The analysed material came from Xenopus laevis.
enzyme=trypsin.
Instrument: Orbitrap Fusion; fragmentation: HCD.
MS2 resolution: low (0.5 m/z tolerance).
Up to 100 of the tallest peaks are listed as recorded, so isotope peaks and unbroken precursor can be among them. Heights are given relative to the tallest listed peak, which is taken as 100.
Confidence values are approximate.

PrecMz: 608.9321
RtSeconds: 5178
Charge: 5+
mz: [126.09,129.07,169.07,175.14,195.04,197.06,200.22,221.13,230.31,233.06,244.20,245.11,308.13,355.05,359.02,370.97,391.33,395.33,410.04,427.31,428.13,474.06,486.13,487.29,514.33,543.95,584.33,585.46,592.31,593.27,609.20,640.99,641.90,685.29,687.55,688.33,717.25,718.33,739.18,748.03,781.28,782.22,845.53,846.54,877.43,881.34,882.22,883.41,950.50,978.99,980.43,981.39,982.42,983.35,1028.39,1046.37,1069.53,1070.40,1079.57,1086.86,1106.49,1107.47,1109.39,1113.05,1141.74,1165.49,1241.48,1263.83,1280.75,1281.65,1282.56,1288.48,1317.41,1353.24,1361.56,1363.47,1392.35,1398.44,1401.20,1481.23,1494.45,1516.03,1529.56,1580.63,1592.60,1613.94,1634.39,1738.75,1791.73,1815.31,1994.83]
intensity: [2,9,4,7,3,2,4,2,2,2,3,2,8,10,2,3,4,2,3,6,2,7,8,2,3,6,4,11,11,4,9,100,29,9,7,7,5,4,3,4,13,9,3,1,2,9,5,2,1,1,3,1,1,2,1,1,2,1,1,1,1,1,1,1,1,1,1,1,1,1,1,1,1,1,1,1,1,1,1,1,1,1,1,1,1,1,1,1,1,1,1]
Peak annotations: y1 = 175.14, y4 = 514.33, y9++ = 543.95, y10++ = 592.31, y11++ = 640.99, y15++ = 877.43, y15+++ = 585.46, b2 = 200.22, b7 = 685.29, b9 = 881.34, b10 = 980.43, y9-NH3 = 1069.53, b9 isotope = 882.22, b10 isotope = 981.39, y9-NH3 isotope = 1070.40
First choice: AKPSSVDPVVPPIPM[Oxidation]NDPPPGFRDILLR (very likely)
Chemical formula: C138H222N36O39S; Calculated monoisotopic mass: 3039.6216 Da; Precursor mass error: +0.8 ppm; Share of listed intensity explained: 45%; Bond coverage: 10 of 27; Source protein: Pyruvate carboxylase (LOC108715122, A0A1L8GCZ4); Location: 520-547; Species: Xenopus laevis; Observed mass: 3039.624 Da; Residues whose order the peaks leave open: A1-K2, P3-D7, P8-V9, P11-I13, P14-D17, P20-D24